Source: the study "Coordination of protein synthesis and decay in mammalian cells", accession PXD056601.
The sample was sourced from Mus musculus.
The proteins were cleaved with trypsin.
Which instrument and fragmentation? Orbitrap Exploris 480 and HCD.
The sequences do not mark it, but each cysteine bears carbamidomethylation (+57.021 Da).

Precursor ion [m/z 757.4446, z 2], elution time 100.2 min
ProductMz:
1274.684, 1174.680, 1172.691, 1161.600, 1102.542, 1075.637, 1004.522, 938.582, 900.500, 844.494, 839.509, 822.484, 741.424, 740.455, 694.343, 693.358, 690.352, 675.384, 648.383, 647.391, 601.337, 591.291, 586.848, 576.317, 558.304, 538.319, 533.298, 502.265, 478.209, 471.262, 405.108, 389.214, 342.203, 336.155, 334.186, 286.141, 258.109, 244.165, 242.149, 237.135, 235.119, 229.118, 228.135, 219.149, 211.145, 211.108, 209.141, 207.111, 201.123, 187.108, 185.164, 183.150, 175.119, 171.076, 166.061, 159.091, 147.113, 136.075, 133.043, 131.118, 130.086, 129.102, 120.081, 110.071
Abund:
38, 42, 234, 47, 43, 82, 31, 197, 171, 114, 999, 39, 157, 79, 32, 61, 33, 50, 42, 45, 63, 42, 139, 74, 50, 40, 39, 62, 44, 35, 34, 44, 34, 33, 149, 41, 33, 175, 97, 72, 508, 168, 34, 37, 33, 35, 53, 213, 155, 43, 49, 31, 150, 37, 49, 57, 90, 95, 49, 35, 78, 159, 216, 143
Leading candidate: EVLPHVPLNVIQR
Reliability: 99%
Other possibilities: none
Calculated monoisotopic mass: 1512.8776 Da
Mass error: -2.0 ppm
Explained intensity: 57%
Source protein: Lipid droplet-regulating VLDL assembly factor AUP1 (Aup1, P70295)
Protein's organism: Mus musculus
Observed mass: 1512.875 Da
Peaks accounted for: 110.07 -> immonium H | 175.12 -> y1 | 183.15 -> int LP-CO | 201.12 -> a2 | 209.14 -> int HV-CO | 211.11 -> b2-H2O | 211.15 -> int LP | 228.14 -> int LN | 229.12 -> b2 | 235.12 -> int PH | 237.14 -> int HV | 242.15 -> int IQ | 334.19 -> int PHV | 342.20 -> b3 | 538.32 -> y9²⁺ | 558.30 -> b5-H2O | 576.32 -> b5 | 586.85 -> y10²⁺ | 647.39 -> a6 | 675.38 -> b6 | 822.48 -> y7-NH3 | 839.51 -> y7 | 938.58 -> y8 | 1075.64 -> y9 | 1172.69 -> y10